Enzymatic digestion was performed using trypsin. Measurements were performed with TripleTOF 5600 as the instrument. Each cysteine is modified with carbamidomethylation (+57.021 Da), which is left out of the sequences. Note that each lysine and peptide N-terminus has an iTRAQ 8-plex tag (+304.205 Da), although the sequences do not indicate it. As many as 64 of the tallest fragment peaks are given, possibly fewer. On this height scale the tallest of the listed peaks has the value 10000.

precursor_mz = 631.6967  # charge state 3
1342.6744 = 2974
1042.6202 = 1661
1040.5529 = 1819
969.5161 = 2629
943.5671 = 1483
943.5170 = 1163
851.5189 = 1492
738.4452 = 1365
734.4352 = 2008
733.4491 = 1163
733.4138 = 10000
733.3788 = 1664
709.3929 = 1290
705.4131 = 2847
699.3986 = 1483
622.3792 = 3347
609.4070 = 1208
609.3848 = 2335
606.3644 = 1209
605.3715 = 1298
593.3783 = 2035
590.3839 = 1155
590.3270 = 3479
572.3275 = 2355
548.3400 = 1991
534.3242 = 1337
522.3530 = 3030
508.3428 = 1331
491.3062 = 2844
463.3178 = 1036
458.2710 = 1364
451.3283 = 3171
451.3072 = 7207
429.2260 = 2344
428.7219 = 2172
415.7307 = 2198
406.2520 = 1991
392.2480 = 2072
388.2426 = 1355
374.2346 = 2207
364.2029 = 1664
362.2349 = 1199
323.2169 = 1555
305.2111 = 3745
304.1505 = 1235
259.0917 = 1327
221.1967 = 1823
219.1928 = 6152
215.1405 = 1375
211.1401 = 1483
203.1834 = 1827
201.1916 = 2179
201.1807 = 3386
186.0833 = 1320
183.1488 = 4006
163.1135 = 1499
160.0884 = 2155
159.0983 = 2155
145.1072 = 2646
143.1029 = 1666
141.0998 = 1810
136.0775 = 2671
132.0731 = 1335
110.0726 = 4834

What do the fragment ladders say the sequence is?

The precursor, m/z 631.6967 with charge state 3+, has neutral mass 1892.068 Da.

y ladder, starting at 19.018 for water plus a proton, read from the C-terminus:
y1 451.3283: +432.3105 = K(+304.21)
y2 522.3530: +71.0247 = A
y3 609.3848: +87.0318 = S
y4 738.4452: +129.0604 = E
y5 851.5189: +113.0737 = L/I
Difference between MH+ and the last y ion: 1041.56 = unidentified residues

b series (read from the N-terminus; start 1.007, a proton):
b1 392.2480: +391.2407 = S with the terminal +304.21
b2 491.3062: +99.0582 = V
b3 548.3400: +57.0338 = G
b4 605.3715: +57.0315 = G
b5 733.4138: +128.0423 = Q
b7 943.5671: +210.1533 = a gap consistent with L/I + P
b8 1042.6202: +99.0531 = V

So far the sequence reads SVGGQ[210.1533]VLESAK, with masses in place of the unread parts. L = Leu or Ile.

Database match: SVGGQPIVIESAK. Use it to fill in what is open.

210.1533 = PI (calculated 210.137)
Total: 1892.119 Da calculated, 1892.068 Da from the precursor.

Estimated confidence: 99%
Labelled peaks:
m/z 451.3283: y1+ +K
m/z 522.3530: y2+ +A
m/z 609.3848: y3+ +S
m/z 305.2111: y3++
m/z 738.4452: y4+ +E
m/z 851.5189: y5+ +I
m/z 392.2480: b1+ +S
m/z 491.3062: b2+ +V
m/z 548.3400: b3+ +G
m/z 605.3715: b4+ +G
m/z 733.4138: b5+ +Q
m/z 943.5671: b7+ +PI
m/z 1042.6202: b8+ +V
m/z 572.3275: y8-NH3++
m/z 463.3178: a2+